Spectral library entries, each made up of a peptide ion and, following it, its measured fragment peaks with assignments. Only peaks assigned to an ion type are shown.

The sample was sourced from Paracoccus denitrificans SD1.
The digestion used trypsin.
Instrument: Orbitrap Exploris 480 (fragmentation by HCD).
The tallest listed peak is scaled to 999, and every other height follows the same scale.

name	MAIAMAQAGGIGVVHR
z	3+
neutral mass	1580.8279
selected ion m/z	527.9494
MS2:
175.090	715 [a2];
175.119	526 [y1];
186.086	98 [int(AGG)];
203.085	999 [b2];
256.165	225 [int(AIA)];
271.143	101 [int(AQA)];
274.123	102 [int(AMA)];
285.155	109 [int(GGIG)];
312.179	249 [y2];
316.168	297 [b3];
331.143	125 [int(MAQ)];
387.205	152 [b4];
402.180	111 [int(AMAQ)];
411.247	229 [y3];
488.771	164 [y10-NH3 2+];
510.316	87 [y4];
532.801	148 [y11 2+];
598.323	151 [y12 2+];
633.841	195 [y13 2+];
680.421	112 [y6];
737.442	226 [y7];
794.464	818 [y8];
865.500	726 [y9];
993.561	226 [y10];
1064.595	192 [y11]
Posterior probability: 99%

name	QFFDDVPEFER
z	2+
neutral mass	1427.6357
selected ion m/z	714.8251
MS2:
101.071	95 [a1];
102.055	49 [E immonium];
120.081	718 [F immonium];
175.119	243 [y1];
227.102	42 [int(PE)];
235.107	80 [int(FD-CO)];
248.139	391 [a2];
258.124	149 [b2-H2O];
263.103	85 [int(FD)];
276.134	166 [b2];
378.130	234 [int(FDD)];
405.192	45 [b3-H2O];
406.177	95 [b3-NH3];
423.204	45 [b3];
451.232	94 [y3];
520.220	75 [b4-H2O];
521.205	69 [b4-NH3];
635.243	117 [b5-H2O];
636.230	78 [b5-NH3];
660.301	66 [y5-NH3];
677.325	999 [y5];
705.820	437 [precursor-H2O 2+];
734.311	43 [b6-H2O];
776.393	402 [y6];
891.420	265 [y7];
1006.448	306 [y8];
1153.516	454 [y9]
Posterior probability: 99%

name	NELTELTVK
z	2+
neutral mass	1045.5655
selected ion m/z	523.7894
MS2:
74.061	88 [T immonium];
84.045	66 [E-H2O immonium];
84.081	111 [K-NH3 immonium];
86.097	999 [L/I immonium];
87.056	418 [a1];
102.055	341 [E immonium];
129.102	189 [y1-H2O];
130.086	132 [y1-NH3];
147.113	369 [y1];
197.129	81 [int(LT-H2O)];
215.139	118 [int(LT)];
216.098	940 [a2];
226.082	375 [b2-H2O];
227.066	58 [b2-NH3];
231.097	91 [int(TE)];
244.093	883 [b2];
246.181	190 [y2];
326.170	121 [int(ELT-H2O)];
344.181	120 [int(ELT)];
347.229	275 [y3];
357.177	193 [b3];
445.230	88 [int(TELT)];
460.313	255 [y4];
571.348	59 [y5-H2O];
589.355	239 [y5];
672.391	59 [y6-H2O];
690.403	927 [y6];
785.478	68 [y7-H2O];
803.486	845 [y7];
932.534	60 [y8]
Posterior probability: 99%

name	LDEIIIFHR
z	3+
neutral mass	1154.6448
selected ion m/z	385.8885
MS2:
86.097	999 [L/I immonium];
102.056	19 [E immonium];
110.071	20 [H immonium];
120.081	40 [F immonium];
175.119	109 [y1];
199.181	76 [int(II-CO)];
201.123	84 [a2];
215.139	87 [int(EI-CO)];
217.082	85 [int(DE-CO)];
227.175	33 [int(II)];
229.118	68 [b2];
230.127	14 [y3 2+];
243.134	43 [int(EI)];
245.077	225 [int(DE)];
285.135	10 [int(FH)];
286.669	20 [y4 2+];
295.151	25 [y2-NH3];
312.179	67 [y2];
330.166	24 [a3];
343.211	27 [y5 2+];
358.161	142 [b3];
399.752	13 [y6 2+];
442.221	11 [y3-NH3];
443.249	13 [a4];
455.271	18 [y7-H2O 2+];
459.246	228 [y3];
471.246	43 [b4];
555.309	12 [y4-NH3];
572.330	273 [y4];
685.413	258 [y5];
798.500	56 [y6]
Posterior probability: 99%

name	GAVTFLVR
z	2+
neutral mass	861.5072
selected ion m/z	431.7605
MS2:
72.081	999 [V immonium];
74.061	13 [T immonium];
86.097	59 [L/I immonium];
101.071	173 [a2];
120.081	95 [F immonium];
129.066	138 [b2];
158.092	16 [y1-NH3];
173.128	71 [int(VT-CO)];
175.119	137 [y1];
183.113	86 [int(VT-H2O)];
201.123	97 [int(VT)];
221.128	37 [int(TF-CO)];
228.134	102 [b3];
249.124	30 [int(TF)];
257.161	25 [y2-NH3];
267.673	16 [y4 2+];
274.187	52 [y2];
311.171	18 [b4-H2O];
329.183	33 [b4];
358.725	26 [y6-H2O 2+];
362.207	21 [int(TFL)];
370.243	16 [y3-NH3];
387.271	139 [y3];
394.244	19 [y7-H2O 2+];
422.756	18 [precursor-H2O 2+];
534.339	335 [y4];
617.376	12 [y5-H2O];
635.387	603 [y5];
716.448	17 [y6-H2O];
734.455	94 [y6]
Posterior probability: 99%